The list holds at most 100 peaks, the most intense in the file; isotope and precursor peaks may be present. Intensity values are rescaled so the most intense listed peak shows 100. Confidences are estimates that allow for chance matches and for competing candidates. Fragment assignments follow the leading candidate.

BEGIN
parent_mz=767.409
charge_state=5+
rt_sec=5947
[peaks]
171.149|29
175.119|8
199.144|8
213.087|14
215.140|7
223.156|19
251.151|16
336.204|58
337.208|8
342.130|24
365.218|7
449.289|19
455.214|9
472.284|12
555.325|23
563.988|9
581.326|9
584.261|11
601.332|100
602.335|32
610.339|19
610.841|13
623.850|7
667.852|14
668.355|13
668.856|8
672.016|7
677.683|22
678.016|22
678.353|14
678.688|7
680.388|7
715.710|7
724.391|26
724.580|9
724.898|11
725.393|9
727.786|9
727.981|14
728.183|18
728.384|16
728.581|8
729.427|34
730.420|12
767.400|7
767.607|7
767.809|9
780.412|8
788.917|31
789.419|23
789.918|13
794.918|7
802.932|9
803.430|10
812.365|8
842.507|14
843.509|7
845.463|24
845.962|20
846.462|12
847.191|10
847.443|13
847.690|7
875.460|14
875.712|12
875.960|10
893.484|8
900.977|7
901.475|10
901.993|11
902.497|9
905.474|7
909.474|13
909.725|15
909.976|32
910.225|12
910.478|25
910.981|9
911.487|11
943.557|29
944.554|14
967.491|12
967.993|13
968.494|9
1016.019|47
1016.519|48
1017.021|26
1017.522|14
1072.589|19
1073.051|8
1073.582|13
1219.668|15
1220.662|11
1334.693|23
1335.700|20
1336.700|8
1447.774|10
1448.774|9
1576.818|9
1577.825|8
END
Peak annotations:
  601.332 y5
  336.204 b3
  1016.519 y17^2+ isotope
  1016.019 y17^2+
  729.427 y6
  909.976 y15^2+
  602.335 y5 isotope
  788.917 y13^2+
  171.149 a2
  943.557 y8
  1017.021 y17^2+ 2nd isotope
  724.391 y12^2+
  910.478 y15^2+ isotope
  342.130 internal PDE
  845.463 y14^2+
  789.419 y13^2+ isotope
  1334.693 y11
  677.683 y17^3+
  678.016 y17^3+ isotope
  1335.700 y11 isotope
  845.962 y14^2+ isotope
  223.156 internal HI-CO
  1072.589 y9
  610.339 y10^2+
  449.289 b4
  728.183 y31^5+ 2nd isotope
  251.151 internal HI
  728.384 y31^5+ 3rd isotope
  1219.668 y10
  842.507 y7
  678.353 y17^3+ 2nd isotope
  727.981 y31^5+ isotope
  944.554 y8 isotope
  1017.522 y17^2+ 3rd isotope
  213.087 internal PD
  667.852 y11^2+
  610.841 y10^2+ isotope
  789.918 y13^2+ 2nd isotope
  967.993 y16^2+ isotope
  668.355 y11^2+ isotope
  967.491 y16^2+
  846.462 y14^2+ 2nd isotope
  472.284 y8^2+
  584.261 internal PDEIE
  911.487 y15^2+ 3rd isotope
  724.898 y12^2+ isotope
  1220.662 y10 isotope
  901.993 b16^2+
  1447.774 y12
  901.475 y15-NH3^2+
  1576.818 y13
  455.214 internal PDEI
  968.494 y16^2+ 2nd isotope
  902.497 b16^2+ isotope
  910.981 y15^2+ 2nd isotope
  727.786 y31^5+
  1448.774 y12 isotope
  725.393 y12^2+ 2nd isotope
  1336.700 y11 2nd isotope
  175.119 y1
  780.412 y13-NH3^2+
  893.484 b16-NH3^2+
  1577.825 y13 isotope
  337.208 b3 isotope
  199.144 b2
  668.856 y11^2+ 2nd isotope
  1073.051 y18^2+
  215.140 internal TL
  680.388 b12^2+
  623.850 b11^2+
  843.509 y7 isotope
  365.218 y6^2+
  678.688 y17^3+ 3rd isotope
  900.977 y15-H2O^2+
Suggested sequence: VVHIIQSREPSLKNSNPDEIEIDFETLKPS(fo)TLR, low, 55% or VVHIIQSREPSLKNSNPDEIEIDFETLKPST(fo)LR, very low, 35%
Same sequence; the site is what is uncertain.
Organism: Homo sapiens
Measured neutral mass: 3832.009 Da

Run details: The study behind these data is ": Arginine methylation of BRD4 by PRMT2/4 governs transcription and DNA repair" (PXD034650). In terms of species, the sample is from Homo sapiens. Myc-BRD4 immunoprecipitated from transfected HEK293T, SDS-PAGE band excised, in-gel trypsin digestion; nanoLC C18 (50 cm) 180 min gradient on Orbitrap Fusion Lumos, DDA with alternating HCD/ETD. Experimental condition: strain: HEK293T; material: Myc-BRD4 immunoprecipitate gel band; genotype: overexpression of Myc-BRD4. Proteins were digested with trypsin. Acquisition: HCD on Orbitrap Fusion Lumos.